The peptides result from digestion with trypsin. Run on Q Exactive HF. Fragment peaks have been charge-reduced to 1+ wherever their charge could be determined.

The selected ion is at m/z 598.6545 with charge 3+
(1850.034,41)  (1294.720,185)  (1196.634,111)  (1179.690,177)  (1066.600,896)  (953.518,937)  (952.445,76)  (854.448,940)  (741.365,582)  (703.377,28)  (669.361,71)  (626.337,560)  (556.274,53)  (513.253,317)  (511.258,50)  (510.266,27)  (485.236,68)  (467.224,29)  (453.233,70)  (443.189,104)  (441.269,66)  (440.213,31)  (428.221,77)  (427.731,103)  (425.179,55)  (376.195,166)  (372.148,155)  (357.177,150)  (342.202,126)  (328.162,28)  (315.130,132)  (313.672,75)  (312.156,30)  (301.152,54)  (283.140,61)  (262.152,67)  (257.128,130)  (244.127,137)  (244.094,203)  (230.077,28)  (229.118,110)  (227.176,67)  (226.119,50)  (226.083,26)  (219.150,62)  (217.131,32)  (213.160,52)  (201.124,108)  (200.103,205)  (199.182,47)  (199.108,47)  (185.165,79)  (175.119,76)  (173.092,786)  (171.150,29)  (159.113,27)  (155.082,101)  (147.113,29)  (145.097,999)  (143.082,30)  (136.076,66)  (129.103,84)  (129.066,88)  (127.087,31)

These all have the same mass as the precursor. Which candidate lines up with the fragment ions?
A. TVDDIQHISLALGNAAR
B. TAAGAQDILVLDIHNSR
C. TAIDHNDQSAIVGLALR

Best fit: B
Ion types: b and y; matched: 2 for A, 17 for B and 2 for C.

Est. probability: 0.99
Fragment matches:
129.066  int(AG)
143.082  int(AA)
145.097  a2
155.082  b2-H2O
173.092  b2
175.119  y1
185.165  int(LV-CO)
199.182  int(IL-CO)
200.103  int(AQ)
201.124  int(DI-CO)
213.160  int(LV)
226.119  b3-H2O
227.176  int(IL)
229.118  int(DI)
244.094  int(QD)
244.127  b3
257.128  y4^2+
262.152  y2
283.140  b4-H2O
301.152  b4
313.672  y5^2+
315.130  int(AQD)
328.162  int(AGAQ)
342.202  int(DIL)
357.177  int(QDI)
376.195  y3
427.731  y7^2+
441.269  int(DILV)
513.253  y4
626.337  y5
703.377  y12-NH3^2+
741.365  y6
854.448  y7
953.518  y8
1066.600  y9
1179.690  y10
1294.720  y11